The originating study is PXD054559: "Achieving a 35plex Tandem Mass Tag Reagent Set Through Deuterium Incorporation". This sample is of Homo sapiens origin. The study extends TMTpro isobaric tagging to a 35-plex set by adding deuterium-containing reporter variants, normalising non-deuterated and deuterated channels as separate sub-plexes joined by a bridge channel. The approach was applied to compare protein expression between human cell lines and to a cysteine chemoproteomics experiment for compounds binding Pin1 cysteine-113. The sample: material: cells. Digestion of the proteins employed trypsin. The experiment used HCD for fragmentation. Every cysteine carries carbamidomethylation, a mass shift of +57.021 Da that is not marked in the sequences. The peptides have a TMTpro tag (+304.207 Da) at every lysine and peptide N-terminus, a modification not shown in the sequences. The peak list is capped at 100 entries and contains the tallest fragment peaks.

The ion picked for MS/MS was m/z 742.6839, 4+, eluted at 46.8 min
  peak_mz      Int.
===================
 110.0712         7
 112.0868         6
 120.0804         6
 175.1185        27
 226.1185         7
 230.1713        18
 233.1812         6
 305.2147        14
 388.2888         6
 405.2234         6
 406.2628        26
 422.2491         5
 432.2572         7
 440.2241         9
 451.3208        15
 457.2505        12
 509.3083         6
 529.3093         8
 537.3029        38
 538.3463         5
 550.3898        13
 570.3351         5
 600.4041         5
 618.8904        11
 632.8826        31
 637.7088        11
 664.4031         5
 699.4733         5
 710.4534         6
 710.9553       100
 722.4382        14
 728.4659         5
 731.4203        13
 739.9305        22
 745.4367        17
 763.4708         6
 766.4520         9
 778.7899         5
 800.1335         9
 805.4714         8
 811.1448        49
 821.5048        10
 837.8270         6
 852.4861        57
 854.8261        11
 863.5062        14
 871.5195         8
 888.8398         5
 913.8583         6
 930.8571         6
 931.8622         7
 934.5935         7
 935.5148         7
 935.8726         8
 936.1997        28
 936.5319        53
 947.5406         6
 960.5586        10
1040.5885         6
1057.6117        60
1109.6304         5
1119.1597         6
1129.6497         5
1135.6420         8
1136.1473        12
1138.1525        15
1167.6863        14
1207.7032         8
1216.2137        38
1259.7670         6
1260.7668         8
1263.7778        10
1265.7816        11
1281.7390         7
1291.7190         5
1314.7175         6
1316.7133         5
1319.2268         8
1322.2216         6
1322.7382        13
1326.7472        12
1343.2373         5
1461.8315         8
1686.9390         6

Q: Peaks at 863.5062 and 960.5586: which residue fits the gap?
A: Gap 97.0524: proline (P), residue mass 97.0528.

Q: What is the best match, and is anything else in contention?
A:
1) TMPPTKPQPPARPPPPVLPANR (prob. 0.99)

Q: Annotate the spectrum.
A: 175.1185 is y1 | 457.2505 is y4 | 570.3351 is y5 | 766.4520 is y7 | 863.5062 is y8 | 432.2572 is y8++ | 960.5586 is y9 | 1057.6117 is y10 | 529.3093 is y10++ | 739.9305 is y14++ | 852.4861 is y16++ | 1119.1597 is y18++ | 1167.6863 is y19++ | 778.7899 is y19+++ | 1216.2137 is y20++ | 811.1448 is y20+++ | 1281.7390 is y21++ | 854.8261 is y21+++ | 406.2628 is b1 | 537.3029 is b2 | 632.8826 is b6++ | 745.4367 is b8++ | 637.7088 is b12+++ | 800.1335 is b17+++ | 837.8270 is b18+++ | 440.2241 is y4-NH3 | 1040.5885 is y10-NH3 | 1461.8315 is y14-NH3 | 1686.9390 is y16-NH3 | 1207.7032 is y20-NH3++ | 947.5406 is b12-NH3++ | 509.3083 is a2 | 226.1185 is int(PQ) | 422.2491 is int(PPAR) | 112.0868 is R-NH3 immonium | 305.2147 is whole tag

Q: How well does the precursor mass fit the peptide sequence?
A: m/z calculated: 742.6857. Resulting error: -2.4 ppm.

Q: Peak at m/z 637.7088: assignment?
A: m/z: 637.7088 | Ion: b12+++ | Description: the first 12 residues (TMPPTKPQPPAR), charge 3+

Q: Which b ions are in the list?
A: b1, b2, b6, b8, b12, b17 and b18.

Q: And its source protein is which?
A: Programmed cell death 6-interacting protein (PDCD6IP, Q8WUM4), residues 746 to 767.